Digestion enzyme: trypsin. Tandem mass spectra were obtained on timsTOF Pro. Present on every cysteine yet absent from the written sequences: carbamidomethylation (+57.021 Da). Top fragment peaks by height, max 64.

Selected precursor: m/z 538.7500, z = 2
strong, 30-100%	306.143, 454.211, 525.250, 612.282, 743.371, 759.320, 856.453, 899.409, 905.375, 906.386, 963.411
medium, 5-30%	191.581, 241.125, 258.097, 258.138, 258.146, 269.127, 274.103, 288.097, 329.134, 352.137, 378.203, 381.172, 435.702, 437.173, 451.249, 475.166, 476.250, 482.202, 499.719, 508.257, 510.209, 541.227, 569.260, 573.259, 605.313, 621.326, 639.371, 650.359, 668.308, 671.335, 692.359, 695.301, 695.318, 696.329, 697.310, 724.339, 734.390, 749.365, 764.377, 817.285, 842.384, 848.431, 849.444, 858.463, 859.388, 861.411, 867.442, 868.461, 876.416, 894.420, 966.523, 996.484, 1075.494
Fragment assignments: 306.143 is int. SAF | 454.211 is y3 | 482.202 is y8(2+) | 525.250 is y4 | 612.282 is y5 | 695.318 is y6-CH4SO | 759.320 is y6 | 842.384 is y7-CH4SO | 899.409 is y8-CH4SO | 906.386 is y7 | 963.411 is y8
Candidate: LGFM[Oxidation]SAFCK
ID confidence: 99%
Error: +2.2 ppm | Explained intensity: 41% | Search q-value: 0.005 | Observed mass: 1075.485 Da | Order taken from the database: F7-K9